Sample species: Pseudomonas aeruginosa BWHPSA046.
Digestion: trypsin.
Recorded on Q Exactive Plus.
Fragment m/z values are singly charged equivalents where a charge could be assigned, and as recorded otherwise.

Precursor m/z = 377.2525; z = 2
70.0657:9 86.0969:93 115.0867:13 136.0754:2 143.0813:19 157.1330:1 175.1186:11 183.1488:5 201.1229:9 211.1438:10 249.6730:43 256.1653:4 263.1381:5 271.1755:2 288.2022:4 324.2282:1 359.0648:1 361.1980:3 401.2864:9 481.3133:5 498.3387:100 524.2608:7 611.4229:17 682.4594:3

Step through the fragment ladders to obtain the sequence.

The precursor's neutral mass is 752.490 Da, given m/z 377.2525 and charge 2+.

For the y series, read from the C-terminus and start from water plus a proton (19.018):
y1 175.1186: +156.1008 = R
y2 288.2022: +113.0836 = L/I
y3 401.2864: +113.0842 = L/I
y4 498.3387: +97.0523 = P
y5 611.4229: +113.0842 = L/I
y6 682.4594: +71.0365 = A
Step from the last y ion to MH+: 71.04 = A

b series, read from the N-terminus, starting from a proton (1.007):
b2 143.0813: +142.0740 = perhaps A + A
b3 256.1653: +113.0840 = L/I

The sequence assigned to this spectrum is AALPLLR, and its computed mass is 752.491 Da. The masses do not tell L from I, so that choice is not read from the ladders.

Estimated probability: 99%
Fragment annotation:
498.3387	y4
86.0969	Imm-L/I
249.6730	y4²⁺
143.0813	b2
611.4229	y5
115.0867	a2
175.1186	y1
211.1438	int(LP)
70.0657	Imm-P
401.2864	y3
183.1488	int(LP-CO)
481.3133	y4-NH3
288.2022	y2
256.1653	b3
682.4594	y6
271.1755	y2-NH3
324.2282	int(LPL)